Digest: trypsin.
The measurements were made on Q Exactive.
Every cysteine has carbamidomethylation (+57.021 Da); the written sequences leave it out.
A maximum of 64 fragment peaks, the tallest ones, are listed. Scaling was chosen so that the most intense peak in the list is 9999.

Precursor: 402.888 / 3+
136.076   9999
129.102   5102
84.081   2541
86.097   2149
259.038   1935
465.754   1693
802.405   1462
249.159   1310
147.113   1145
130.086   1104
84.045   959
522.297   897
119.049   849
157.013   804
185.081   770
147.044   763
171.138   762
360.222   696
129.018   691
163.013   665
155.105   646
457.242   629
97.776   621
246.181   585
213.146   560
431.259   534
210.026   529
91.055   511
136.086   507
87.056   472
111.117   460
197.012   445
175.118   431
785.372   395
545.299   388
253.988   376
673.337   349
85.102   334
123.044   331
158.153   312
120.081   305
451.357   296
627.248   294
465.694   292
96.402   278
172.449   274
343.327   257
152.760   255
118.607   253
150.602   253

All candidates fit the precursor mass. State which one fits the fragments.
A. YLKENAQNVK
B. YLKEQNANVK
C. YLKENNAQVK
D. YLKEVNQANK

Answer: B

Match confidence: secure
Annotated peaks: 136.076 imm. Y, 129.102 y1-H2O, 84.081 imm. K-NH3, 86.097 imm. L/I, 465.754 y8++, 802.405 y7, 249.159 a2, 147.113 y1, 130.086 y1-NH3, 84.045 imm. E-H2O, 522.297 y9++, 360.222 y3, 457.242 y8-NH3++, 246.181 y2, 431.259 y4, 87.056 imm. N, 785.372 y7-NH3, 545.299 y5